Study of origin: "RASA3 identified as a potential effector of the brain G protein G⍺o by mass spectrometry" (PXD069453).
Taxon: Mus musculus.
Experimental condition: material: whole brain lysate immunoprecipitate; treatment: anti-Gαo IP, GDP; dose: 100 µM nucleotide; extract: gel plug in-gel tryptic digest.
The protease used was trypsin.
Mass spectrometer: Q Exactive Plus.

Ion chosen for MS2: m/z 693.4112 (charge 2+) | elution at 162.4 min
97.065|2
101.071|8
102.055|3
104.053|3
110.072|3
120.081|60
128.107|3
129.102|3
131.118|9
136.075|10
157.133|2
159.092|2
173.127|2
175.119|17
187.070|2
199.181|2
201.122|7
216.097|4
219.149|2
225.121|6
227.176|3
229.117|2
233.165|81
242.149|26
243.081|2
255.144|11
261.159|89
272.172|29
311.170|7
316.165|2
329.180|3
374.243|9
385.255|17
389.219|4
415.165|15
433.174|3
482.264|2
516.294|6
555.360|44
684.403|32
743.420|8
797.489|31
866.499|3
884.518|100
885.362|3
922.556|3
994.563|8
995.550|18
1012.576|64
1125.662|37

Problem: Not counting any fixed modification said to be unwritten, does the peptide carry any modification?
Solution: No modification to report.

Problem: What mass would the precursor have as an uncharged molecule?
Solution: The neutral mass is 1384.808 Da, from (m/z − 1.00728) × 2.

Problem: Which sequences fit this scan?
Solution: LFIQSLEGLLPR (99%)

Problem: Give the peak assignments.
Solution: {"immonium Q": 101.071, "immonium E": 102.055, "immonium F": 120.081, "int SL-28": 173.127, "y1": 175.119, "int EG": 187.070, "int LL-28": 199.181, "int SL": 201.122, "int QS": 216.097, "int LL": 227.176, "a2": 233.165, "int IQ": 242.149, "y2-17": 255.144, "b2": 261.159, "y2": 272.172, "int IQS-18": 311.170, "int IQS": 329.180, "b3": 374.243, "y3": 385.255, "int FIQ": 389.219, "y5": 555.360, "y6": 684.403, "y7": 797.489, "y8": 884.518, "y9-18": 994.563, "y9-17": 995.550, "y9": 1012.576, "y10": 1125.662}

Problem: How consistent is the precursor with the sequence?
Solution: The calculated value is m/z 693.4112, and the resulting error is 0.0 ppm.

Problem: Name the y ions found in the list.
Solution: y1, y2, y3, y5, y6, y7, y8, y9 and y10.